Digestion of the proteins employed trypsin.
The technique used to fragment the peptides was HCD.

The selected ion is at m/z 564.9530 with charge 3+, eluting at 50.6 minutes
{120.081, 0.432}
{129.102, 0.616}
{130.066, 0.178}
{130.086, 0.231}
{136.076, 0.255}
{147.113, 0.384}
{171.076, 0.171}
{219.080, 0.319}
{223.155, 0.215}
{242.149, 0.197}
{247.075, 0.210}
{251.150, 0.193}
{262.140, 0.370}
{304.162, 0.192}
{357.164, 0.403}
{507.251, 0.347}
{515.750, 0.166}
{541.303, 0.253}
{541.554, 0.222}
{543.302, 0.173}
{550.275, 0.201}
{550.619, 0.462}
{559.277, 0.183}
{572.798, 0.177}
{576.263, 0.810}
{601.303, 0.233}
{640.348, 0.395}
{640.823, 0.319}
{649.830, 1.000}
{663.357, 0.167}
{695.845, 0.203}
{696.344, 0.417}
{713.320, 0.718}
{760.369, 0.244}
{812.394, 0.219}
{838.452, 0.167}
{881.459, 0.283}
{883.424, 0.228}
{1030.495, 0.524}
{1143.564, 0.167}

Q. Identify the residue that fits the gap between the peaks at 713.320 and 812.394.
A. The gap equals 99.074 and corresponds to valine (V), which has a residue mass of 99.068.

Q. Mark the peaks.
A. 147.11 is y1 +K, 262.14 is y2 +D, 576.26 is y5 +GQE, 713.32 is y6 +H, 357.16 is y6++, 812.39 is y7 +V, 883.42 is y8 +A, 1030.50 is y9 +F, 515.75 is y9++, 640.82 is y11++ +HI, 550.28 is b4, 663.36 is b5 +I, 881.46 is b7 +FA, 130.09 is y1-NH3, 695.85 is y12-H2O++, 696.34 is y12-NH3++, 760.37 is y13-NH3++, 129.10 is a1, 559.28 is precursor-NH3+++, 223.16 is int(HI-CO), 251.15 is int(HI), 120.08 is immonium F

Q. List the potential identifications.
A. (carb)-LQQHIFAVHGQEDK
Estimated confidence: confident

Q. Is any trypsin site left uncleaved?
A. Count: 0.

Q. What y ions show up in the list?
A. y1, y2, y5, y6, y7, y8, y9 and y11.